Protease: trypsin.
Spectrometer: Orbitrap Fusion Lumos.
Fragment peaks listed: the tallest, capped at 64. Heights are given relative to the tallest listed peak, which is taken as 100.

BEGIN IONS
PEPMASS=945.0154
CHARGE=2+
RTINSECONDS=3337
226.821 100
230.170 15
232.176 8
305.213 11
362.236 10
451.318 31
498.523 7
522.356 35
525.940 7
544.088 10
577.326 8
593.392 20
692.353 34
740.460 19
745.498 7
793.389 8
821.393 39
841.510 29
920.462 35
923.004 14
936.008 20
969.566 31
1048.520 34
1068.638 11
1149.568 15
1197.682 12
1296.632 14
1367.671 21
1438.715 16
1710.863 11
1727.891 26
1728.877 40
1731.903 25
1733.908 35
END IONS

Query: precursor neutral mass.
The expression (m/z − 1.00728) × 2 evaluates to 1888.016 Da.

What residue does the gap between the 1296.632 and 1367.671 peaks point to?
The gap comes to 71.039. The residue that fits is alanine (A), residue mass 71.037.

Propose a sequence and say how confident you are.
(+304.21)-GTNDEVQTFAAK(+304.21) - 0.99

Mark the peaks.
mz,ion
821.39,b5+
920.46,b6+
522.36,y2+
1048.52,b7+
692.35,b4+
969.57,y6+
451.32,y1+
841.51,y5+
1367.67,b10+
593.39,y3+
936.01,p-H2O++
740.46,y4+
1438.72,b11+
1149.57,b8+
1296.63,b9+
1197.68,y8+
305.21,cleaved tag
1068.64,y7+
362.24,b1+
577.33,b3+

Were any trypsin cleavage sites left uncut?
No, none.